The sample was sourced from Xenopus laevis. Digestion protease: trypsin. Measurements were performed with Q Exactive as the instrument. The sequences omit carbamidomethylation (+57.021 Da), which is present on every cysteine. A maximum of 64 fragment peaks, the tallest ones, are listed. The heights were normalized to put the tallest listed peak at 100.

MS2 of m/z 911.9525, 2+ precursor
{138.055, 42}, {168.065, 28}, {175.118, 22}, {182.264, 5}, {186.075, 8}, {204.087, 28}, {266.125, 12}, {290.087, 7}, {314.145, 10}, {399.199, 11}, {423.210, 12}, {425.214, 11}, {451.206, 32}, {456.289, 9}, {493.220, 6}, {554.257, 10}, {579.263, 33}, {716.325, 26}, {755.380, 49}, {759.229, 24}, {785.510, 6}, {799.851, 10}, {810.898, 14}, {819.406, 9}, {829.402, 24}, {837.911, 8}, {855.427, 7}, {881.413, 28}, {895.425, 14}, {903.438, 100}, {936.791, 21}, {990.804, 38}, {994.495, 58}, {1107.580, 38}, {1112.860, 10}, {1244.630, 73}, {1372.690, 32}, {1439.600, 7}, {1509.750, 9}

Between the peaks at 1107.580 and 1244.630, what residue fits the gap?
A residue mass of 137.059, that of histidine (H), matches the observed gap of 137.050.

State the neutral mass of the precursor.
1821.890 Da, i.e. (m/z − 1.00728) × 2.

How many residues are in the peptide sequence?
It contains 15 residues.

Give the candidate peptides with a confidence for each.
#1 NAQHQHILNNVESYR	high

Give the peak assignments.
175.118: y1, 266.125: internal-QH, 314.145: b3, 423.210: a4, 425.214: y3, 451.206: b4, 554.257: y4, 579.263: b5, 716.325: b6, 755.380: y12^2, 810.898: y13-NH3^2, 819.406: y13^2, 829.402: b7, 881.413: y7, 903.438: precursor-NH3^2, 994.495: y8, 1107.580: y9, 1244.630: y10, 1372.690: y11, 1509.750: y12

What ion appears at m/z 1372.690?
Peak m/z 1372.690 -> y11: the last 11 residues (QHILNNVESYR), charge 1+.

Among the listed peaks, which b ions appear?
b3, b4, b5, b6 and b7.

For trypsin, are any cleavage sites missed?
Zero missed sites.

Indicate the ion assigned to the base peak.
The ion precursor-NH3^2 accounts for m/z 903.438: the whole peptide after loss of ammonia.